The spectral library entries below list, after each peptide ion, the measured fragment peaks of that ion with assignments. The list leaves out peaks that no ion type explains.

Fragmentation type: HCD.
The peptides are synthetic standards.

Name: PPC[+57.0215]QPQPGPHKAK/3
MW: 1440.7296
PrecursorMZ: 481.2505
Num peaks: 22
129.10 225 y1-H2O
130.09 77 y1-NH3
147.11 121 y1
155.08 69 internal PG
226.12 241 internal QP
346.24 80 y3
367.72 454 y7++
448.90 111 y12+++
449.23 122 y12+++ M+1
475.24 474 p-H2O+++
475.58 875 p-NH3+++
483.20 777 b4
517.29 113 internal PGPHK
580.26 97 b5
580.36 278 y5
612.80 121 b11++
637.38 103 y6
672.85 159 y12++
673.35 161 y12++ M+1
708.31 344 b6
734.43 999 y7
862.39 73 b8
P(correct): 0.99

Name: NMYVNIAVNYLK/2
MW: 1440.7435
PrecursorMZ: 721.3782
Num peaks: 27
104.05 46 M immonium
129.10 111 y1-H2O
136.08 365 Y immonium
147.11 80 y1
218.10 588 a2
229.06 42 b2-NH3
235.14 140 internal YV-CO
246.09 595 b2
260.20 79 y2
263.14 55 internal YV
377.18 93 internal YVN
381.16 87 a3
392.13 84 b3-NH3
409.15 873 b3
423.26 81 y3
508.22 111 b4
537.30 237 y4
622.26 72 b5
636.37 239 y5
707.41 652 y6
712.38 162 p-H2O++
712.87 156 p-NH3++
735.35 82 b6
820.50 240 y7
934.53 999 y8
1033.60 798 y9
1196.67 765 y10
P(correct): 0.99

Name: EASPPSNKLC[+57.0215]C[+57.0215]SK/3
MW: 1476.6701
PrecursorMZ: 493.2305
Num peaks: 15
129.10 166 y1-H2O
147.11 53 y1
173.09 77 a2
183.08 74 b2-H2O
201.09 103 b2
270.11 81 b3-H2O
397.53 969 y10+++
426.53 59 y11+++
498.73 122 y8++
547.26 999 y9++
554.20 48 y4
595.79 808 y10++
630.29 54 y11-H2O++
639.30 429 y11++
1093.52 59 y9
P(correct): 0.99

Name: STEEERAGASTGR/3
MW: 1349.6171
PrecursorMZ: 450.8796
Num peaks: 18
161.09 115 a2
171.08 57 b2-H2O
175.12 94 y1
189.09 91 b2
300.12 47 b3-H2O
388.21 38 y8++
420.22 43 y4
421.87 31 y12+++
444.88 215 p-H2O+++
452.73 156 y9++
508.25 43 y10-H2O++
517.25 383 y10++
548.28 34 y6
572.77 132 y11-H2O++
581.78 999 y11++
619.31 34 y7
623.30 50 y12-H2O++
632.29 130 y12++
P(correct): 0.99

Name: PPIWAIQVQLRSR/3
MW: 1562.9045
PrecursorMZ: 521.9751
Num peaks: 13
159.09 47 W immonium
175.12 170 y1
195.11 51 b2
468.26 41 internal PIWA
489.63 155 y12+++
489.96 158 y12+++ M+1
500.30 66 y8++
535.82 265 y9++
565.31 42 b5
628.86 999 y10++
676.89 56 y11-NH3++
685.41 345 y11++
733.93 861 y12++
P(correct): 0.99

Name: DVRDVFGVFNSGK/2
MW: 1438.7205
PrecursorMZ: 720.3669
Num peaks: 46
120.08 216 F immonium
129.10 244 y1-H2O
130.09 101 y1-NH3
147.11 167 y1
186.12 83 y2-H2O
187.11 102 a2
202.08 46 internal NS
204.13 324 y2
215.10 30 b2
262.12 101 internal FN
273.16 64 y3-H2O
291.17 477 y3
371.20 76 b3
388.18 112 y4-NH3
405.21 243 y4
444.73 37 b8++
469.20 71 b4-NH3
486.23 105 b4
535.25 63 y5-NH3
552.28 341 y5
585.30 99 b5
613.32 50 y11++
651.35 34 y6
653.85 66 y12-H2O++
654.34 103 y12-NH3++
662.85 999 y12++
704.37 41 a6
708.37 132 y7
711.36 121 p-H2O++
711.86 272 p-NH3++
732.37 145 b6
789.39 280 b7
855.44 96 y8
860.46 270 a8
888.46 593 b8
954.51 44 y9
1007.53 190 a9
1035.53 359 b9
1069.53 56 y10
1121.58 83 a10
1149.57 256 b10
1208.61 130 y11-NH3
1236.61 85 b11
1265.62 30 a12
1266.61 36 a12 M+1
1293.62 90 b12
P(correct): 0.99